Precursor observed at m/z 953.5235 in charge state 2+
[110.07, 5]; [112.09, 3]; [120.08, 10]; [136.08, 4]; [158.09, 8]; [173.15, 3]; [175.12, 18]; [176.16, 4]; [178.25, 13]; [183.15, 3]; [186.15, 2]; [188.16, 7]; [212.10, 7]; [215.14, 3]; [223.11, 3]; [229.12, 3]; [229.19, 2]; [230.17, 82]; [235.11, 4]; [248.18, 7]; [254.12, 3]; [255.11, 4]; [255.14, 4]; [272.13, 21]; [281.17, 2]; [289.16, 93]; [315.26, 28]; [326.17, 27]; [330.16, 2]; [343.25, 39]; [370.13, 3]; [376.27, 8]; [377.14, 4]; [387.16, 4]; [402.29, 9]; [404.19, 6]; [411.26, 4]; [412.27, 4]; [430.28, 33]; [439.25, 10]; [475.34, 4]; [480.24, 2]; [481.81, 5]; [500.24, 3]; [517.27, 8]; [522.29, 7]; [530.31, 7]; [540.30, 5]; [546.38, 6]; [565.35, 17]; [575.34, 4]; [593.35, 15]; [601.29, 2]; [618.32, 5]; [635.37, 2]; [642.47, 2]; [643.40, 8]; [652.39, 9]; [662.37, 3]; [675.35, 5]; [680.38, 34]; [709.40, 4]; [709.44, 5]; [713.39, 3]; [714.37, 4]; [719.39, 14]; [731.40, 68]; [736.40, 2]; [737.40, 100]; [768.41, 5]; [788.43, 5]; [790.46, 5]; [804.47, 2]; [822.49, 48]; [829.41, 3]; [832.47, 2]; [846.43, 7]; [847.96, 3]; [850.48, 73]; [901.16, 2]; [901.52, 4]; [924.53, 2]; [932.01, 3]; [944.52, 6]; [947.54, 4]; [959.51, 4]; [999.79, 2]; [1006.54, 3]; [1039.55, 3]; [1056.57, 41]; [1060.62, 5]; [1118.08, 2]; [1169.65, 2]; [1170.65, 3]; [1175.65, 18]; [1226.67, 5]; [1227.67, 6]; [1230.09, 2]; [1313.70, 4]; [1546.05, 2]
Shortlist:
1. [TMT6plex]-LSYSGIPLN[Deamidated]LTLDNR, high, 99%
PTMs: a TMT 6/10/11-plex tag on the N-terminus and deamidation on N9
Error: -4.5 ppm
Cleavages seen: 14 of 14
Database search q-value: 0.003
Interpreted peaks: {"imm R-17": 112.09, "imm Y": 136.08, "y1-17": 158.09, "y1": 175.12, "LT internal": 215.14, "LN[Deamidated] internal": 229.12, "tag ion": 230.17, "y2-17": 272.13, "y2": 289.16, "a1": 315.26, "PLN[Deamidated] internal": 326.17, "N[Deamidated]LT internal": 330.16, "b1": 343.25, "y3-17": 387.16, "a2": 402.29, "y3": 404.19, "b2-18": 412.27, "b2": 430.28, "IPLN[Deamidated] internal": 439.25, "y4-17": 500.24, "y4": 517.27, "PLN[Deamidated]LT internal": 540.30, "a3": 565.35, "b3-18": 575.34, "b3": 593.35, "y5-17": 601.29, "y5": 618.32, "a4": 652.39, "b4-18": 662.37, "b4": 680.38, "a5": 709.40, "y6-18": 713.39, "y6-17": 714.37, "b5-18": 719.39, "y6": 731.40, "b5": 737.40, "a6": 822.49, "y7-17": 829.41, "b6-18": 832.47, "y7": 846.43, "b6": 850.48, "p-18^2+": 944.52, "b7": 947.54, "y8": 959.51, "y9": 1056.57, "b8": 1060.62, "y10": 1169.65, "y10 13C": 1170.65, "b9": 1175.65, "y11": 1226.67, "y11 13C": 1227.67, "y12": 1313.70}

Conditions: The study asks whether the schizophrenia-associated A391T variant of the manganese transporter SLC39A8 changes protein N-glycosylation in the brain, using homozygous knock-in mice compared with wild type. Cortex N-glycopeptides from several mice were enriched, TMT-labelled, pooled and fractionated by high-pH reversed phase. These runs are fractions of one multiplexed pool. Sample details: organism: Mus musculus; material: cerebral cortex; time: adult; extract: N-glycopeptides (HILIC and multi-lectin enrichment, PNGase F deglycosylated); fraction: 11. Proteins were cut into peptides with trypsin. Acquired on Orbitrap Fusion Lumos with HCD.